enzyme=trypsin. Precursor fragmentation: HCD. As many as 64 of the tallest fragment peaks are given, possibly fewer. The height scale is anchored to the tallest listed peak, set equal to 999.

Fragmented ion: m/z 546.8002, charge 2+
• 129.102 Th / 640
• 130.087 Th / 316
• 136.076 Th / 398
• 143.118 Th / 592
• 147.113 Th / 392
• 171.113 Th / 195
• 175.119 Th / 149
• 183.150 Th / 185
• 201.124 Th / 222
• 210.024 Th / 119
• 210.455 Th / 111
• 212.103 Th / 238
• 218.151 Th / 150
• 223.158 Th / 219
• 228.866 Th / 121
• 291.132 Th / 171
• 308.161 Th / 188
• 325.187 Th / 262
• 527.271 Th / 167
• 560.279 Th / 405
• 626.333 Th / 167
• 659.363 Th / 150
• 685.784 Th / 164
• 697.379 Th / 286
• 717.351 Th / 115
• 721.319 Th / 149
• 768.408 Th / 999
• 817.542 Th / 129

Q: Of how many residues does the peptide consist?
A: Length: 10 residues.

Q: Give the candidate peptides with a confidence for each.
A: NPIAAVTHNR, probability 99%

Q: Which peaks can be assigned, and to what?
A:
* 175.119 = y1
* 212.103 = b2
* 308.161 = b3-NH3
* 325.187 = b3
* 527.271 = y4
* 626.333 = y5
* 697.379 = y6
* 768.408 = y7

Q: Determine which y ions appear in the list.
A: y1, y4, y5, y6 and y7.